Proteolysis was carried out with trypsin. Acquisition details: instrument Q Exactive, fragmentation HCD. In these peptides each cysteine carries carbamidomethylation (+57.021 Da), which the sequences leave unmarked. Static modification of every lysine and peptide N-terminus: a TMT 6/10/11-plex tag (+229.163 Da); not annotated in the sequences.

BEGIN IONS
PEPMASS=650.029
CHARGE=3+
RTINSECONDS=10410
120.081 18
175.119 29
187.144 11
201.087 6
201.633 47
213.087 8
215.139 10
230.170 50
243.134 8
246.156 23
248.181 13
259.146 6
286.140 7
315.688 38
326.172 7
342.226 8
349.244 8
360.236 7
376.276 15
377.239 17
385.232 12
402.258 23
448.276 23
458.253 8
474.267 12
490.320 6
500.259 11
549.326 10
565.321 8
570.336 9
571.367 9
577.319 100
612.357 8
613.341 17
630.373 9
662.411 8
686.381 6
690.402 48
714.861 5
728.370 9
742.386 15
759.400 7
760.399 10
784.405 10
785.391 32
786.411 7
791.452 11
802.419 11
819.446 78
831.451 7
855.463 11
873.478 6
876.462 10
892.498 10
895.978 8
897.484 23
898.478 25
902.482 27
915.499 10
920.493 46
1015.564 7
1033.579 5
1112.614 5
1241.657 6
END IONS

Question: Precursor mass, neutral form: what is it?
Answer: 1947.065 Da, the result of (m/z minus 1.00728) times 3.

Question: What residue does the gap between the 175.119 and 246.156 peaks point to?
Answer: Measured gap 71.037 versus residue mass 71.037: a match to alanine (A).

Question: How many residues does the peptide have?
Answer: It contains 15 residues.

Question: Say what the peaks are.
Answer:
- 175.12: y1 +R
- 246.16: y2 +A
- 402.26: y3 +R
- 201.63: y3^2
- 259.15: y4^2 +D
- 630.37: y5 +I
- 315.69: y5^2
- 802.42: y7 +GD
- 915.50: y8 +L
- 458.25: y8^2
- 565.32: y10^2 +TI
- 686.38: y12^2 +LE
- 377.24: b1 +F
- 448.28: b2 +A
- 577.32: b3 +E
- 690.40: b4 +L
- 819.45: b5 +E
- 920.49: b6 +T
- 1033.58: b7 +I
- 385.23: y3-NH3
- 500.26: y4-NH3
- 612.36: y5-H2O
- 613.34: y5-NH3
- 728.37: y6-NH3
- 784.41: y7-H2O
- 785.39: y7-NH3
- 897.48: y8-H2O
- 898.48: y8-NH3
- 1112.61: y10-NH3
- 1241.66: y11-NH3
- 742.39: y13-NH3^2
- 902.48: b6-H2O
- 1015.56: b7-H2O
- 349.24: a1
- 549.33: a3
- 662.41: a4
- 791.45: a5
- 892.50: a6
- 187.14: internal-TI-CO
- 201.09: internal-AE
- 215.14: internal-TI
- 243.13: internal-EL
- 286.14: internal-LGD
- 120.08: Imm-F
- 230.17: intact tag

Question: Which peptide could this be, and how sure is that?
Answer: FAELETILGDIDRAR (0.99)